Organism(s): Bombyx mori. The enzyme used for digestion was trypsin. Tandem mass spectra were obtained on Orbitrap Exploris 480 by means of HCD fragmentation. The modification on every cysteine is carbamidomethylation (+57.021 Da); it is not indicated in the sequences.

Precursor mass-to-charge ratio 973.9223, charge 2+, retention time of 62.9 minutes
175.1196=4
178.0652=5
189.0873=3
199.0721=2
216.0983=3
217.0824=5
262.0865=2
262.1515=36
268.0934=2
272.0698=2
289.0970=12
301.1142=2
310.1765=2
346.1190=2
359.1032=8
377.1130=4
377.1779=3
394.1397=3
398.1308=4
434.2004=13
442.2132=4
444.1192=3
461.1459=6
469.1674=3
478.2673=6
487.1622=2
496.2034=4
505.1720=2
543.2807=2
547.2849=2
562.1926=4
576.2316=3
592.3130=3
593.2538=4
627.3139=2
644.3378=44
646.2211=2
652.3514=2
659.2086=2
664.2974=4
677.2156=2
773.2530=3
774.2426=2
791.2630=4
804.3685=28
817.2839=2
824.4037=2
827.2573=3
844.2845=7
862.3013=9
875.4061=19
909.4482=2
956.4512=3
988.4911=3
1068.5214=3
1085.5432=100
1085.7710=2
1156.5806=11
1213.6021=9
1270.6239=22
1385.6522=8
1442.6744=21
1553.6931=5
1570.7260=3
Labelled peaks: y1 175.1196; y2 262.1515; y3 377.1779; y4 434.2004; y5 547.2849; y6 644.3378; y7 804.3685; y8 875.4061; y9 988.4911; y10 1085.5432; y10++ 543.2807; y11 1156.5806; y12 1213.6021; y13 1270.6239; y14 1385.6522; y15 1442.6744; y16 1570.7260; b2 217.0824; b3 377.1130; b4 505.1720; b5 562.1926; b6 677.2156; b8 791.2630; b9 862.3013; y6-NH3 627.3139; y10-NH3 1068.5214; y16-NH3 1553.6931; b2-H2O 199.0721; b3-H2O 359.1032; b4-H2O 487.1622; b6-H2O 659.2086; b8-H2O 773.2530; b8-NH3 774.2426; b9-H2O 844.2845; a2 189.0873; int TC 262.0865; int CQ 289.0970; int QGD 301.1142; int CQG 346.1190; int PLAC 442.2132; int CQGD 461.1459; int PLACPI 652.3514
Best hit: DTCQGDGGAPLACPIGDSR, very high, 99%
Modified residues: only the fixed ones | Elemental formula: C76H123N25O31S2 | Taxon: Bombyx mori